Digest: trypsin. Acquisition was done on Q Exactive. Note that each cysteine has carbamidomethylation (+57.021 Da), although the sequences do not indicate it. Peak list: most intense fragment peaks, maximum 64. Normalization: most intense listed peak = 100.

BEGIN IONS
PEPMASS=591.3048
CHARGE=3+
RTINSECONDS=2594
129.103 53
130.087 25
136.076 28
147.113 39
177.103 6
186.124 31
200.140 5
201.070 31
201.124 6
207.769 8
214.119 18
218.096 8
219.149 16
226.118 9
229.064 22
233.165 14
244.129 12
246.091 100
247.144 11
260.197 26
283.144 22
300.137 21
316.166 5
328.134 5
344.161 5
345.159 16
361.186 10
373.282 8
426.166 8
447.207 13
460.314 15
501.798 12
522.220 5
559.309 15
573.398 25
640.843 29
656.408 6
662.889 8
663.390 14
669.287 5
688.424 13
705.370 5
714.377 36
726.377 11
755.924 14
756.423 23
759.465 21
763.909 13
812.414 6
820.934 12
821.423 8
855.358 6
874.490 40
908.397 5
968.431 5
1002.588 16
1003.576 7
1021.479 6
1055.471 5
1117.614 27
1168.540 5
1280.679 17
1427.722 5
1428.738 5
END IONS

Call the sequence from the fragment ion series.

Precursor at m/z 591.3048 and 3+, hence neutral mass 1770.893 Da.

Series: y; read from: C-terminus; start: water plus a proton (19.018):
y1 147.113: +128.095 = K
y2 260.197: +113.084 = L/I
y3 373.282: +113.085 = L/I
y4 460.314: +87.032 = S
y5 573.398: +113.084 = L/I
y6 688.424: +115.026 = D
y7 759.465: +71.041 = A
y8 874.490: +115.025 = D
y9 1002.588: +128.098 = K
y10 1117.614: +115.026 = D
y11 1280.679: +163.065 = Y
Spacing between the final y ion and MH+: 491.22 = residues left unassigned

b ladder as read from the N-terminus, with a proton (1.007) as the base:
b2 246.091: +245.084 = perhaps M + N (order unknown)
b3 345.159: +99.068 = V

Given the precursor mass, the b ion at 345.159 and the y ion at 1280.679 break bonds that are 147.07 apart: F

From these steps alone: {245.084}VFYDKDADLSLLK. L is written for L/I.

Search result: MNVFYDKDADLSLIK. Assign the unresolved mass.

245.084 Da is MN, whose residues add up to 245.083.
Whole peptide: calculated 1770.886 Da, measured 1770.893.

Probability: 99%
What each peak is:
129.103	y_1-H2O
130.087	y_1-NH3
136.076	Imm-Y
147.113	y_1
186.124	int NV-CO
201.124	int LS
214.119	int NV
218.096	a_2
219.149	int VF-CO
229.064	b_2-NH3
244.129	int DK
246.091	b_2
247.144	int VF
260.197	y_2
328.134	b_3-NH3
345.159	b_3
361.186	int NVF
373.282	y_3
426.166	int FYD
460.314	y_4
501.798	y_9 2+
522.220	int YDKD
559.309	y_10 2+
573.398	y_5
640.843	y_11 2+
688.424	y_6
705.370	y_12-H2O 2+
714.377	y_12 2+
759.465	y_7
763.909	y_13 2+
812.414	y_14-NH3 2+
820.934	y_14 2+
874.490	y_8
1002.588	y_9
1117.614	y_10
1280.679	y_11